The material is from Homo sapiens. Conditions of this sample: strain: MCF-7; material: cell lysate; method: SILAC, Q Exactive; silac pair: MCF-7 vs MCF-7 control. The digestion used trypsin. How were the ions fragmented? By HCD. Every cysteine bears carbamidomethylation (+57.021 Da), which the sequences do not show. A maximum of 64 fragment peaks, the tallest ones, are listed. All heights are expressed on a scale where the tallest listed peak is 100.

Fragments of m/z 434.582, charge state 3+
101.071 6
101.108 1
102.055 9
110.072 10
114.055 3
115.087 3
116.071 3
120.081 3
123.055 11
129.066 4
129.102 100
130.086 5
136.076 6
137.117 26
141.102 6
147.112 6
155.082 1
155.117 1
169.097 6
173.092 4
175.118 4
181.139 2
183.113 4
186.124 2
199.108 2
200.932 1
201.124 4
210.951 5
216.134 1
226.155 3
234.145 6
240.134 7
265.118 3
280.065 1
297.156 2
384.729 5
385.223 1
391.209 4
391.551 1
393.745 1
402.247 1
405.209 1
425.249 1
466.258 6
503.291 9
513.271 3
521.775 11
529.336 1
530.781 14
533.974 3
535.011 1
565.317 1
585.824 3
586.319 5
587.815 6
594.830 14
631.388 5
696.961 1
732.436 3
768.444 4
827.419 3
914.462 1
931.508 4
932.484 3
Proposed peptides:
1) LKEYHRLQSK: 99%
Chemical formula: C58H96N18O16; Explained intensity: 59%; Cleavages seen: 7 of 9; Source protein: Argininosuccinate synthase (ASS1, P00966); Protein positions: 399-408; Species: Homo sapiens; Observed mass: 1300.724 Da
Labelled peaks: 101.071 -> imm(Q); 101.108 -> imm(K); 102.055 -> imm(E); 110.072 -> imm(H); 129.102 -> y1-H2O; 130.086 -> y1-NH3; 136.076 -> imm(Y); 147.112 -> y1; 173.092 -> y3-NH3^2; 216.134 -> y2-H2O; 234.145 -> y2; 384.729 -> y6^2; 466.258 -> y7^2; 521.775 -> y8-H2O^2; 530.781 -> y8^2; 585.824 -> y9-H2O^2; 586.319 -> y9-NH3^2; 594.830 -> y9^2; 631.388 -> y5; 768.444 -> y6; 931.508 -> y7